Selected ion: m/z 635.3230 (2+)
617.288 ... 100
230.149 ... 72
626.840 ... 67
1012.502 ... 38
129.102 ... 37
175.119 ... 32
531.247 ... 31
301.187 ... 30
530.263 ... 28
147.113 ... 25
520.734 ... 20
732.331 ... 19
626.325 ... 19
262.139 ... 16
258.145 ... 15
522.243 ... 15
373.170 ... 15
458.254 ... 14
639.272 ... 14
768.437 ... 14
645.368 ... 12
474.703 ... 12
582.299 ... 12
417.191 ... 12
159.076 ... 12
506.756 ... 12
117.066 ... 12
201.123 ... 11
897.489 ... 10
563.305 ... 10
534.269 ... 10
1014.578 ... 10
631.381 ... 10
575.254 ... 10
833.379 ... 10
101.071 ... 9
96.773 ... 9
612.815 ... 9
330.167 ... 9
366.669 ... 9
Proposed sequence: (cam)-SIDEHIQKDK, probability 80% / anything else, probability 20%
Fragment annotation:
617.288 ... 100 unknown
230.149 ... 72 a2
626.840 ... 67 unknown
1012.502 ... 38 y8
129.102 ... 37 y1-18
175.119 ... 32 unknown
531.247 ... 31 unknown
301.187 ... 30 unknown
530.263 ... 28 unknown
147.113 ... 25 y1
520.734 ... 20 unknown
732.331 ... 19 unknown
626.325 ... 19 prec-18^2
262.139 ... 16 y2
258.145 ... 15 b2
522.243 ... 15 unknown
373.170 ... 15 b3
458.254 ... 14 unknown
639.272 ... 14 b5
768.437 ... 14 y6
645.368 ... 12 unknown
474.703 ... 12 unknown
582.299 ... 12 unknown
417.191 ... 12 unknown
159.076 ... 12 unknown
506.756 ... 12 y8^2
117.066 ... 12 a1
201.123 ... 11 unknown
897.489 ... 10 y7
563.305 ... 10 y9^2
534.269 ... 10 unknown
1014.578 ... 10 unknown
631.381 ... 10 y5
575.254 ... 10 unknown
833.379 ... 10 unknown
101.071 ... 9 imm(Q)
96.773 ... 9 unknown
612.815 ... 9 unknown
330.167 ... 9 unknown
366.669 ... 9 unknown

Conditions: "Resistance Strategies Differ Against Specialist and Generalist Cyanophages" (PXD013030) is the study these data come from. Experimental condition: organism: Synechococcus; treatment: cyanophage infection. Enzyme used for proteolysis: trypsin. These are HCD spectra acquired on Q Exactive.